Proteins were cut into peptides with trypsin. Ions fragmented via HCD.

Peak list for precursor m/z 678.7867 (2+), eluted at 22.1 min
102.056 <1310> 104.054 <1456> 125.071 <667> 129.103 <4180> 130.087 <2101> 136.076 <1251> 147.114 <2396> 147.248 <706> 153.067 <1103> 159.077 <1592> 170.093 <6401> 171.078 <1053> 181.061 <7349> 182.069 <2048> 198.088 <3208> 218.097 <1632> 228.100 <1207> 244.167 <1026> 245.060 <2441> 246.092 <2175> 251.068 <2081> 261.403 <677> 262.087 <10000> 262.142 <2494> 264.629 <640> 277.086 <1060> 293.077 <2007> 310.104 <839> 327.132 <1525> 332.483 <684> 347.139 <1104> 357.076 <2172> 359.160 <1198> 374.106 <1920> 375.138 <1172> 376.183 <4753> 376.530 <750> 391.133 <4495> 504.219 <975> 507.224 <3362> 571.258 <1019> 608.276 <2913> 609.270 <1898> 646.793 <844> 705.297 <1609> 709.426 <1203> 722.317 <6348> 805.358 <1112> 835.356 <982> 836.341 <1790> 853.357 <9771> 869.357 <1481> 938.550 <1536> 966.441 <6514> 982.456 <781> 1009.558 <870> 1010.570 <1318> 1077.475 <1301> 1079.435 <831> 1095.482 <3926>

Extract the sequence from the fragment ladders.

Taking the precursor at m/z 678.7867 with its charge of 2+, we get a neutral mass of 1355.559 Da.

We read the y series from the C-terminus, starting from water plus a proton (19.018):
y1 147.114: +128.096 = K
y2 262.142: +115.028 = D
y3 376.183: +114.041 = N
y4 507.224: +131.041 = M
y5 608.276: +101.052 = T
y6 722.317: +114.041 = N
y7 853.357: +131.040 = M
y8 966.441: +113.084 = L/I
y9 1095.482: +129.041 = E
Last y ion to whole peptide (MH+): 261.08 = tentatively M(+15.99) + N, order unknown

The b series goes from the N-terminus, and its starting value is a proton (1.007):
b2 262.087: +261.080 = tentatively M(+15.99) + N, order unknown
b3 391.133: +129.046 = E
b4 504.219: +113.086 = L/I

Putting the steps together: (261.080 Da)ELMNTMNDK. This is not a full sequence. Any L could be I.

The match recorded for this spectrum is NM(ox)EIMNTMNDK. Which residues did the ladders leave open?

261.080 Da is NM(ox), whose residues add up to 261.078.
Calculated mass 1355.552 Da; observed 1355.559 Da.

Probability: 99%
Peak assignments: y1 +K = 147.114, y2 +D = 262.142, y3 +N = 376.183, y4 +M = 507.224, y5 +T = 608.276, y6 +N = 722.317, y7 +M = 853.357, y8 +I = 966.441, y9 +E = 1095.482, b2 +NM(ox) = 262.087, b3 +E = 391.133, b4 +I = 504.219, y1-H2O = 129.103, y1-NH3 = 130.087, y3-NH3 = 359.160, y6-NH3 = 705.297, y7-H2O = 835.356, y7-NH3 = 836.341, y9-H2O = 1077.475, b2-CH4SO = 198.088, b2-NH3 = 245.060, b3-CH4SO = 327.132, b3-NH3 = 374.106, b5-CH4SO = 571.258, int MN-CO = 218.097, int MN = 246.092, int M(ox)E = 277.086, int MNT = 347.139, imm(E) = 102.056, imm(M) = 104.054